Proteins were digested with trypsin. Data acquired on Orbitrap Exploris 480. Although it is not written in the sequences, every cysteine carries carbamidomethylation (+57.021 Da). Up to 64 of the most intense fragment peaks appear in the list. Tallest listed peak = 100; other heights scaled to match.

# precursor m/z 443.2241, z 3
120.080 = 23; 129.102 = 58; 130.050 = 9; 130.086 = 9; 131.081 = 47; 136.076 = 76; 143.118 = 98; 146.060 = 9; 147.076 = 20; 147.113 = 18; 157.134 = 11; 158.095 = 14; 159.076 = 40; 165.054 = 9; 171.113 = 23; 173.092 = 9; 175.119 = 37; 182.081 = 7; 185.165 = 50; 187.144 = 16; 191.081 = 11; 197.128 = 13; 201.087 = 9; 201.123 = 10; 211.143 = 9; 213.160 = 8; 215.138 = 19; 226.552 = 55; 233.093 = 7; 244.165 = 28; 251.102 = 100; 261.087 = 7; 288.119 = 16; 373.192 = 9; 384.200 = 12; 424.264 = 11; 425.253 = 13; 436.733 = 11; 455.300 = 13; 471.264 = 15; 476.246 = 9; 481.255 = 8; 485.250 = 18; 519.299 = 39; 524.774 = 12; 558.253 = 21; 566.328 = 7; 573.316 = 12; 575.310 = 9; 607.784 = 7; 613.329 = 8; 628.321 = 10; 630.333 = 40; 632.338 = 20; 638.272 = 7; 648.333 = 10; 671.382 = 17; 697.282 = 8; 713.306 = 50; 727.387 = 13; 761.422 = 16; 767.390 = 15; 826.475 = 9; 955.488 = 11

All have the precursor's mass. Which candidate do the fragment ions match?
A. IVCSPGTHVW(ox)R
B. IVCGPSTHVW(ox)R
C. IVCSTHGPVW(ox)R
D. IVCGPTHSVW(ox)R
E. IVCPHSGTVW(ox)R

Answer: C
Matched ions (b and y): 8 for A, 8 for B, 11 for C, 8 for D and 7 for E.

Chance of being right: 85%
Labelled peaks: [(158.10, "y1-NH3"), (175.12, "y1"), (185.17, "a2"), (213.16, "b2"), (373.19, "b3"), (384.20, "y6(2+)"), (476.25, "b9(2+)"), (558.25, "y9(2+)"), (573.32, "y4"), (607.78, "y10(2+)"), (630.33, "y5"), (767.39, "y6"), (955.49, "y8")]